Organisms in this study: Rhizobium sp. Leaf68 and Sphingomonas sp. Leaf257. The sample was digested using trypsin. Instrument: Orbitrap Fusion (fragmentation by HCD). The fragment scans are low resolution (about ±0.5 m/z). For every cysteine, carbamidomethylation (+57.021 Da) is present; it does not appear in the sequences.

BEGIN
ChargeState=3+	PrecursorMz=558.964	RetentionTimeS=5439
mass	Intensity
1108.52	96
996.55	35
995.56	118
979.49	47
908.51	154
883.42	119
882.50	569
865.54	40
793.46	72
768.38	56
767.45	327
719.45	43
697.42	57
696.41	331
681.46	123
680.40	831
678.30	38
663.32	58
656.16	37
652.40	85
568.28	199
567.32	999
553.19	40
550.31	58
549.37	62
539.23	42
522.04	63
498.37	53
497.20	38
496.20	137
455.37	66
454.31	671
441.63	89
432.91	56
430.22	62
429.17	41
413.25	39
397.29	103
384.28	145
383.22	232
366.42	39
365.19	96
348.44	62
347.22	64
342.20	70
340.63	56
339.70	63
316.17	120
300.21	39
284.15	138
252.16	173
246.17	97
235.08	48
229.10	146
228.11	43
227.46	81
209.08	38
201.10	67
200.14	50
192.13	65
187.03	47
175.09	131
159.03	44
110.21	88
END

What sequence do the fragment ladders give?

The precursor is at m/z 558.964, its charge is 3+, and its neutral mass is 1673.870 Da.

y ladder as read from the C-terminus, with water plus a proton (19.018) as the base:
y1 175.09: +156.07 = R
y2 246.17: +71.08 = A
y3 383.22: +137.05 = H
y4 454.31: +71.09 = A
y6 696.41: +242.10 = a gap that fits E + L/I, or K/Q + N (order open)
y7 767.45: +71.04 = A
y8 882.50: +115.05 = D
y9 995.56: +113.06 = L/I
End of the y ladder to MH+: 679.32 = a gap of unknown composition

Starting from a proton (1.007), the b series reads from the N-terminus:
b2 252.16: +251.15 = a gap that fits H + N (order open)
b3 365.19: +113.03 = L/I
b4 496.20: +131.01 = M
b6 680.40: +184.20 = a gap that fits A + L/I, or P + S (order open)
b7 793.46: +113.06 = L/I
b8 908.51: +115.05 = D
b9 979.49: +70.98 = A
b10 1108.52: +129.03 = E

From b 1108.52, y 454.31 and the neutral mass: 113.05 = L/I

What the steps support is [gap 251.15]LM[gap 184.20]LDAELAHAR; they leave the rest open. Leu and Ile weigh the same, so both are written L.

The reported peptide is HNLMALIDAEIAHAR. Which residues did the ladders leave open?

251.15 = HN (calculated 251.102)
184.20 = AL (calculated 184.121)
Peptide mass: 1673.867 Da (calculated).

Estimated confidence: 0.99
Assigned peaks:
  175.09 y1
  192.13 y3++
  229.10 y2-NH3
  235.08 b2-NH3
  246.17 y2
  252.16 b2
  284.15 b5++ or y5++
  347.22 b3-H2O
  365.19 b3
  383.22 y3
  397.29 b7++
  441.63 y8++
  454.31 y4
  455.37 y4 13C
  496.20 b4
  497.20 b4 13C
  498.37 y9++
  567.32 y5 or b5
  652.40 a6
  663.32 b6-NH3
  678.30 y6-H2O
  680.40 b6
  681.46 b6 13C
  696.41 y6
  697.42 y6 13C
  767.45 y7
  768.38 y7 13C
  793.46 b7
  882.50 y8
  883.42 y8 13C
  908.51 b8
  979.49 b9
  995.56 y9
  996.55 y9 13C
  1108.52 b10